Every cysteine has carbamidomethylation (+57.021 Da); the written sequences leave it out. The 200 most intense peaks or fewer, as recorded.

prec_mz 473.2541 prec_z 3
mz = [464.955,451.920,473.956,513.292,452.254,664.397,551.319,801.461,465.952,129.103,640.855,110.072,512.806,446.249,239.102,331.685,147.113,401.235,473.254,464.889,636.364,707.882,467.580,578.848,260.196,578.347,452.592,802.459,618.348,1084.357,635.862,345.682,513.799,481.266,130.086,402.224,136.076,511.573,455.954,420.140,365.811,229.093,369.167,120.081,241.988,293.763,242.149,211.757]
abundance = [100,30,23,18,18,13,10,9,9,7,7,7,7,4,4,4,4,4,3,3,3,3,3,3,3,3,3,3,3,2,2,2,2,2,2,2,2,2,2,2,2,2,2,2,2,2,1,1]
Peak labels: 147.113 -> y1, 260.196 -> y2, 551.319 -> y4, 664.397 -> y5, 801.461 -> y6, 401.235 -> y6 2+, 578.347 -> y9 2+, 635.862 -> y10 2+, 129.103 -> y1-H2O, 130.086 -> y1-NH3, 513.292 -> y8-NH3 2+, 369.167 -> b6-NH3 2+, 451.920 -> prec-CH4SO 3+, 467.580 -> prec-NH3 3+, 473.254 -> prec 3+, 110.072 -> Imm-H, 136.076 -> Imm-Y, 452.254 -> prec-CH4SO 3+ isotope, 452.592 -> prec-CH4SO 3+ 2nd isotope, 578.848 -> y9 2+ isotope, 636.364 -> y10 2+ isotope, 802.459 -> y6 isotope
Proposed peptide: M(+15.99)DLQLHIYQLK
P(correct): 0.99
Chemical formula: C64H104N16O18S
Calculated monoisotopic mass: 1416.7435 Da
Bonds covered: 7 of 10
Protein: Calcium-dependent secretion activator 1 (CADPS, Q9ULU8)
Protein positions: 1277-1287
Neutral mass: 1416.740 Da
Stretches of unproven order: L3-L5, Y8-Q9

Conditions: The biological source of the sample is Homo sapiens. Digestion of the proteins employed trypsin. Fragmentation mode: HCD.